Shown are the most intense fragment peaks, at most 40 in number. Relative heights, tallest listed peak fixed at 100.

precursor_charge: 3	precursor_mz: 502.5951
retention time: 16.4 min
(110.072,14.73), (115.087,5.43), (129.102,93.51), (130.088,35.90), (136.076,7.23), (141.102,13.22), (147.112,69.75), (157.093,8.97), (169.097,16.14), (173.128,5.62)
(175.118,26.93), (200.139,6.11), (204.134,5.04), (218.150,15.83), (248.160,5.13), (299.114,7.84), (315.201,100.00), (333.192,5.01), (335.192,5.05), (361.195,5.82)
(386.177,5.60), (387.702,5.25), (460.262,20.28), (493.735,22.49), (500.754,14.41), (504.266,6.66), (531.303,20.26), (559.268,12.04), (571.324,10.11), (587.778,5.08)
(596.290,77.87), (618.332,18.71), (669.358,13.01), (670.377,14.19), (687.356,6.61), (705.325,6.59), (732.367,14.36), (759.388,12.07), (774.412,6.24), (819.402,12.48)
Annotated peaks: y_1 +K 147.112, y_2 +A 218.150, y_3 +P 315.201, y_5 +ED 559.268, y_6 +K 687.356, y_7 +S 774.412, y_7++ 387.702, b_3 +RGF 361.195, b_4 +V 460.262, b_5 +A 531.303, b_6 +S 618.332, b_7 +N 732.367, b_8 +S 819.402, b_11++ +KED 596.290, y_1-H2O 129.102, y_1-NH3 130.088, y_2-H2O 200.139, y_6-H2O 669.358, b_11-NH3++ 587.778, internal-PA-CO 141.102, internal-PA 169.097
Putative peptide: RGFVASNSKEDPAK [near certain, 99%]
Modified residues: none | Precursor mass error: +0.0 ppm | Bond coverage: 10 of 13 | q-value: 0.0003 | Residues the ladder does not order: R1-F3, E10-D11

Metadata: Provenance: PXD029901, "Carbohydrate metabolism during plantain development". The sample is from Musa AAB Group. Fruit pulp proteomes of two plantain banana cultivars were followed from bunch emergence to maturity to study starch and sugar synthesis and breakdown. Five plants per cultivar were sampled repeatedly, one fruit per plant, at successive weeks after bunch emergence (6 to 12 weeks analysed by proteomics), combined with metabolite quantification and flux modelling. The sample: material: fruit pulp; extract: phenol extraction, ammonium acetate precipitation, tryptic digest. The proteins underwent trypsin digestion. Note that the instrument was Q Exactive.